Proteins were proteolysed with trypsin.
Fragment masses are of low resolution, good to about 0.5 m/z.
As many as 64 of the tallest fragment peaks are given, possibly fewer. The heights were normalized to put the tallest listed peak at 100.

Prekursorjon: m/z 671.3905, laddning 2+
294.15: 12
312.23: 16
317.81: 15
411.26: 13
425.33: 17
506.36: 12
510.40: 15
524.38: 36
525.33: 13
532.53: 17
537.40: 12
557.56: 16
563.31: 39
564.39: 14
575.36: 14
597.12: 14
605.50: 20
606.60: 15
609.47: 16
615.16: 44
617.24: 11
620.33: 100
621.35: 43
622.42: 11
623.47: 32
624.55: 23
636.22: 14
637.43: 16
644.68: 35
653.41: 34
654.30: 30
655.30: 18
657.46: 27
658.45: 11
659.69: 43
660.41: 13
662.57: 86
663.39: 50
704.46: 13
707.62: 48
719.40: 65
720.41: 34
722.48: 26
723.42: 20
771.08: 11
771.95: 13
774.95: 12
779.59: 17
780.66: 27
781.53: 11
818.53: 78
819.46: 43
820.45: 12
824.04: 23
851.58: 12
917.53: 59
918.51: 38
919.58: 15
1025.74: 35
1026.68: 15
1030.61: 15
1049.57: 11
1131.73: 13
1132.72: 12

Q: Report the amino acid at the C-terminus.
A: K = lysine.

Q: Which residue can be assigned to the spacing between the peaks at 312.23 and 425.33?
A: gap=113.10; residue=leucine or isoleucine (L/I); residue mass=113.08

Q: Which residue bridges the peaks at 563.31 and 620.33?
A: The gap comes to 57.02. The residue that fits is glycine (G), residue mass 57.02.

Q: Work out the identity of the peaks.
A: y6 = 563.31, y7 = 620.33, y8 = 719.40, y9 = 818.53, y10 = 917.53, y11 = 1030.61, y12 = 1131.73, y13^2 = 615.16, b3 = 312.23, b4 = 425.33, b5 = 524.38, b6 = 623.47, b7 = 722.48, b8 = 779.59, b3-H2O = 294.15, b6-H2O = 605.50, b7-H2O = 704.46, b5-H2O or y5 = 506.36, precursor-H2O^2 = 662.57, b5 M+1 = 525.33, y6 M+1 = 564.39, y7 M+1 = 621.35, y8 M+1 = 720.41, y9 M+1 = 819.46, y10 M+1 = 918.51

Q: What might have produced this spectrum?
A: LPTIVVVGGQSSGK (prob. 0.99)

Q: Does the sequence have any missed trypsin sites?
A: No.

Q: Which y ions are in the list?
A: y6, y7, y8, y9, y10, y11, y12 and y13.

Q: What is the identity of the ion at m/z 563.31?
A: The peak at m/z 563.31 comes from y6, that is, the last 6 residues (GQSSGK), charge 1+.